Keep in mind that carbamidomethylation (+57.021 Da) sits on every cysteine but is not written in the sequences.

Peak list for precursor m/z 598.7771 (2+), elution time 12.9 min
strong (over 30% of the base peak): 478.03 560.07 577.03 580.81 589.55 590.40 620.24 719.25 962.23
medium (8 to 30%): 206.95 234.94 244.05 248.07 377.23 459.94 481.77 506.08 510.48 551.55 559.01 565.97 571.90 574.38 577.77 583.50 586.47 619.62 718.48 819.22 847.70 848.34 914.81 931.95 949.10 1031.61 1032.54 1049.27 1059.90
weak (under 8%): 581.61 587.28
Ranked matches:
#1 FSNEVNEETK 99%
Modified residues: none | Formula: C50H77N13O21 | Theoretical neutral mass: 1195.5357 Da | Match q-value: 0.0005 | Precursor neutral mass: 1195.540 Da | Residues the ladder does not order: T9-K10
Fragment annotation: 206.95 is a2; 234.94 is b2; 248.07 is y2; 377.23 is y3; 459.94 is b4-H2O; 478.03 is b4; 481.77 is y8++; 506.08 is y4; 559.01 is b5-H2O; 560.07 is b5-NH3; 577.03 is b5; 589.55 is parent-H2O++; 620.24 is y5; 719.25 is y6; 848.34 is y7; 949.10 is b8; 962.23 is y8; 1049.27 is y9

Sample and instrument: The sample was sourced from Trichococcus patagoniensis. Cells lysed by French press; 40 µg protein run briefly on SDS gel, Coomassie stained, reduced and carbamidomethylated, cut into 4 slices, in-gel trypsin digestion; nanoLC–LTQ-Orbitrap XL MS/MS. Experimental condition: strain: DSM 18806T; material: cells; treatment: growth at 30 °C; extract: French press lysate, in-gel tryptic digest; fraction: gel slice c. Cleavage enzyme: trypsin. The data were collected using CID fragmentation. Low-resolution MS/MS; allow 0.5 m/z on fragment masses.